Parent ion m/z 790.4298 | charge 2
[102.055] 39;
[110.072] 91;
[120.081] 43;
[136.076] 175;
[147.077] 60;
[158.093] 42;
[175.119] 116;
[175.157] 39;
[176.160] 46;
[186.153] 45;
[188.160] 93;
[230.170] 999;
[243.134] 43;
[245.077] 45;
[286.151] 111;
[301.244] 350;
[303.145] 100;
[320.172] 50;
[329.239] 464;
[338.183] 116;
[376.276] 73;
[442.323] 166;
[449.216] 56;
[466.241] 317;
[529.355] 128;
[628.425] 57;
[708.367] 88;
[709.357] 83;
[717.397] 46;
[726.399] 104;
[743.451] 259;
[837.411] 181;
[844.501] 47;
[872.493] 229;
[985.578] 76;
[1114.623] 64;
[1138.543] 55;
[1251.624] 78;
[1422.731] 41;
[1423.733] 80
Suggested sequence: (+229.16)-VISVDELEYRQ (0.99)
PTMs: a TMT 6/10/11-plex tag on the N-terminus; Formula: C67[13C]4H115N16[15N]O23; Precursor error: -0.4 ppm; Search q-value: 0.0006; Source protein: Eukaryotic translation initiation factor 4E transporter (Eif4enif1, Q9EST3)
Marked peaks:
[102.055] 39 "Imm-E";
[110.072] 91 "?";
[120.081] 43 "?";
[136.076] 175 "Imm-Y";
[147.077] 60 "y1";
[158.093] 42 "?";
[175.119] 116 "?";
[175.157] 39 "?";
[176.160] 46 "?";
[186.153] 45 "?";
[188.160] 93 "?";
[230.170] 999 "cleaved tag";
[243.134] 43 "int. EL";
[245.077] 45 "int. DE";
[286.151] 111 "y2-NH3";
[301.244] 350 "a1";
[303.145] 100 "?";
[320.172] 50 "int. YR";
[329.239] 464 "b1";
[338.183] 116 "?";
[376.276] 73 "?";
[442.323] 166 "b2";
[449.216] 56 "y3-NH3";
[466.241] 317 "y3";
[529.355] 128 "b3";
[628.425] 57 "b4";
[708.367] 88 "y5";
[709.357] 83 "?";
[717.397] 46 "b10 2+";
[726.399] 104 "?";
[743.451] 259 "b5";
[837.411] 181 "y6";
[844.501] 47 "a6";
[872.493] 229 "b6";
[985.578] 76 "b7";
[1114.623] 64 "b8";
[1138.543] 55 "y9";
[1251.624] 78 "y10";
[1422.731] 41 "?";
[1423.733] 80 "?"

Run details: The sample material stems from Mus musculus. Protease for the digest: trypsin. Instrument: Q Exactive; fragmentation: HCD.